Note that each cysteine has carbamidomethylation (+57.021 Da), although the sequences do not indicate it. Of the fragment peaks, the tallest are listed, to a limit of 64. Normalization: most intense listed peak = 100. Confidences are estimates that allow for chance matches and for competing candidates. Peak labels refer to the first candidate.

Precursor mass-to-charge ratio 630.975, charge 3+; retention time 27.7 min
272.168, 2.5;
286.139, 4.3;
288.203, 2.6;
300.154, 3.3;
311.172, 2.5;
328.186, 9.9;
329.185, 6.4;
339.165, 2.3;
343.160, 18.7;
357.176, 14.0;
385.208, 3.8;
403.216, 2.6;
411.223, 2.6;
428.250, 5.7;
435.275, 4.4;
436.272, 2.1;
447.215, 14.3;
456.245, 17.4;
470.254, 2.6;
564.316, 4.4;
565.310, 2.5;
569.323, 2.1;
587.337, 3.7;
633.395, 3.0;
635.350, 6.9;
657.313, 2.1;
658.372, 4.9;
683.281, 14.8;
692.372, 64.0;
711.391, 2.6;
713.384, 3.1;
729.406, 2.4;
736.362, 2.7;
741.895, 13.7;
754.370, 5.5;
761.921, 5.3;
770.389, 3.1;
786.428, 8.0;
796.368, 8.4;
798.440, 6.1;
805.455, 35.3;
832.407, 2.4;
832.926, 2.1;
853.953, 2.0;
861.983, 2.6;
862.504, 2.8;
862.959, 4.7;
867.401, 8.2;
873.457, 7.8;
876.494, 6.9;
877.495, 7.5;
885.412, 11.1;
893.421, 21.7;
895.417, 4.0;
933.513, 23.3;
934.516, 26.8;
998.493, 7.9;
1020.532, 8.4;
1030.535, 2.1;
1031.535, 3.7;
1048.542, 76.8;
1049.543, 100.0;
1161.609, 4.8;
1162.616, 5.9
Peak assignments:
  893.421 y8
  683.281 y6
  447.215 y8++
  885.412 b8
  796.368 y7
  867.401 b8-H2O
  998.493 b9
  754.370 b7
  736.362 b7-H2O
  411.223 b4-H2O
Possible sequences:
* DLSLTHSMIPLGSCTMK [probable, 90%]
PTMs: only the fixed ones
Elemental formula: C79H135N21O26S3
Intensity explained: 15%
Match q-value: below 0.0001
Protein: Glycine dehydrogenase (decarboxylating) (gcvP, A0A7Y4MRW8)
Protein positions: 502-518
Order not fixed by the main ion series: D1-S7, G12-K17
Probably co-isolated: VIDGAIGAEFLR/2 at m/z 630.85, with y2 288.203, b3 328.186, b4 385.208, b5 456.245, y4 564.316, y5 635.350, y6 692.372, y7 805.455, y8 876.494, y9 933.513, y10 1048.542

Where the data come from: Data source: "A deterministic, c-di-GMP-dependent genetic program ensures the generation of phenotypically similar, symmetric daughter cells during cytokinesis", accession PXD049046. The biological material was derived from Myxococcus xanthus. Conditions of this sample: material: cells; treatment: biotin 100 µM and cephalexin 35 µg/ml; time: 4 h; medium: 1% CTT liquid medium; extract: streptavidin enrichment of biotinylated proteins, on-bead tryptic digest. The protein sample was treated with trypsin for digestion. Fragmentation: HCD; instrument: Orbitrap Exploris 480.